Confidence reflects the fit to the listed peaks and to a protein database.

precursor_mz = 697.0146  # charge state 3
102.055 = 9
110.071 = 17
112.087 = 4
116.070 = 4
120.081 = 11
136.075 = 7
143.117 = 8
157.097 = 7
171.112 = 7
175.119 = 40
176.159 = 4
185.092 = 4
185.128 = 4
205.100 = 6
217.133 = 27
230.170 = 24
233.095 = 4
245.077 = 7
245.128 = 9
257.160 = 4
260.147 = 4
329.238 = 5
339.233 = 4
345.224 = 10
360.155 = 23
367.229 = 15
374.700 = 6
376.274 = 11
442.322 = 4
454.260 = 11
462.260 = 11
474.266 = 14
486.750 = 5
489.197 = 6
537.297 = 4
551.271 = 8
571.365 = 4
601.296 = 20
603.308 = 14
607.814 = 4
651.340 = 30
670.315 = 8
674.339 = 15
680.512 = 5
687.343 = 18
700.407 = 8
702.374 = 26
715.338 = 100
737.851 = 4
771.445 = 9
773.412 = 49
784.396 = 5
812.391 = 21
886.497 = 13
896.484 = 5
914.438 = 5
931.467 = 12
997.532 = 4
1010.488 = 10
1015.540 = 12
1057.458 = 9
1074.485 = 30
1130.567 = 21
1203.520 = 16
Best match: [+229.1629]-HSM[+15.9949]NPFDEIAVEEAVR 0.99
Modifications: a TMT 6/10/11-plex tag on the N-terminus and oxidation on M3 | Calculated mass: 2088.0149 Da | Share of listed intensity explained: 79% | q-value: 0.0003 | Observed mass: 2088.022 Da
Ions assigned: 102.055 -> immonium E; 110.071 -> immonium H; 112.087 -> immonium R-NH3; 120.081 -> immonium F; 143.117 -> AV-CO internal; 171.112 -> AV internal; 175.119 -> y1; 185.128 -> IA internal; 217.133 -> PF-CO internal; 230.170 -> whole tag; 245.077 -> DE internal; 245.128 -> PF internal; 257.160 -> y2-NH3; 339.233 -> a1; 345.224 -> y3; 360.155 -> PFD internal; 367.229 -> b1; 454.260 -> b2; 474.266 -> y4; 489.197 -> PFDE internal; 537.297 -> b3-CH4SO; 601.296 -> b3; 603.308 -> y5; 651.340 -> b4-CH4SO; 687.343 -> a4; 702.374 -> y6; 715.338 -> b4; 773.412 -> y7; 784.396 -> a5; 812.391 -> b5; 886.497 -> y8; 997.532 -> y9-H2O; 1010.488 -> b7-CH4SO; 1015.540 -> y9; 1057.458 -> b7-NH3; 1074.485 -> b7; 1130.567 -> y10; 1203.520 -> b8

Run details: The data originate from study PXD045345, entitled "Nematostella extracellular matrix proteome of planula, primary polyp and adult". Taxonomy: Nematostella vectensis. Recorded for this sample: material: decellularized mesoglea (extracellular matrix). Proteolysis: trypsin. Instrument = Q Exactive.